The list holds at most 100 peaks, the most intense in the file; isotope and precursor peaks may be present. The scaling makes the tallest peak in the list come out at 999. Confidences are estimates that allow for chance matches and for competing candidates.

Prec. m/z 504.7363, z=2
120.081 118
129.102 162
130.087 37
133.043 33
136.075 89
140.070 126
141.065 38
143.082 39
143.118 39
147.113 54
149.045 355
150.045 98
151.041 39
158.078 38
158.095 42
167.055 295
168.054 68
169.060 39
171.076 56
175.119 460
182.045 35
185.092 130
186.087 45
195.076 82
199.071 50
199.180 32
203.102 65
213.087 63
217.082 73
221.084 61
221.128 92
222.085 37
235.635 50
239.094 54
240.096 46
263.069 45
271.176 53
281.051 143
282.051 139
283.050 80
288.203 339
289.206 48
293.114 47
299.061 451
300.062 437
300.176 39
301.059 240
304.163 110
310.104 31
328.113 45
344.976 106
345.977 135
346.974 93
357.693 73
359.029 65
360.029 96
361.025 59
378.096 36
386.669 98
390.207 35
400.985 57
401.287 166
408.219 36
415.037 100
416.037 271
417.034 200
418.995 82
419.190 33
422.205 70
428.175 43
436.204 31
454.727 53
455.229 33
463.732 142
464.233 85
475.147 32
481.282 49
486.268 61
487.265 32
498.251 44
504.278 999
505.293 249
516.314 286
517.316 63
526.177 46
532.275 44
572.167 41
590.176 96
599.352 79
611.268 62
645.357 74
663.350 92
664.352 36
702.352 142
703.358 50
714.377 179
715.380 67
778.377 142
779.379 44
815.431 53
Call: ETDM(ox)DIIR
Est. probability: 0.99
PTMs: oxidation on M4 | Elemental formula: C40H69N11O17S | Mass error: -1.3 ppm | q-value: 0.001 | Source protein: Serpin peptidase inhibitor, clade G (C1 inhibitor), member 1 (serping1, A0A8C4IUI1) | Taxon: Dicentrarchus labrax
Assignments: y1 (175.12), y2 (288.20), y4 (516.31), y6-CH4SO (714.38), y3 (401.29), y6 (778.38), b5-H2O (590.18), y5 (663.35), y5-CH4SO (599.35), y6-CH4SO isotope (715.38), a2 (203.10), y4 isotope (517.32), b2-H2O (213.09), y7-CH4SO (815.43), y2-NH3 (271.18), y2 isotope (289.21), b3-H2O (328.11), y6 isotope (779.38), internal DM(ox)D (378.10), y5 isotope (664.35), b4-H2O (475.15)

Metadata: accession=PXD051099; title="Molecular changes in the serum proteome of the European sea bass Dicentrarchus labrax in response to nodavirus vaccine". The sample was taken from Dicentrarchus labrax. Experimental condition: material: blood serum. For digestion, trypsin was used. Instrument = Orbitrap Exploris 480.